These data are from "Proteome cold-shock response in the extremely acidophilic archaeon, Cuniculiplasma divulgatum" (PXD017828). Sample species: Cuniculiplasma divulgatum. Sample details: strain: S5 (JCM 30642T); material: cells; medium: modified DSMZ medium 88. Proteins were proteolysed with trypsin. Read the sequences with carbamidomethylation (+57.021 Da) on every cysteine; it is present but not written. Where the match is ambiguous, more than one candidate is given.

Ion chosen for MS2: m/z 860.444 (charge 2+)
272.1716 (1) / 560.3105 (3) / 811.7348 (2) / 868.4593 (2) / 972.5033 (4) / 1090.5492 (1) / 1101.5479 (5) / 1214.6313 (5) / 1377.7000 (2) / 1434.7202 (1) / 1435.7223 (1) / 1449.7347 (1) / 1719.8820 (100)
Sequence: ATIGYIEGDGIGPDITK
Probability: 90%
Intensity explained: 93% | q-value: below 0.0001
Interpreted peaks: y_10 972.5033; b_11 1090.5492; y_11 1101.5479; y_12 1214.6313; y_13 1377.7000; y_14 1434.7202; y_14 iso1 1435.7223; parent 1719.8820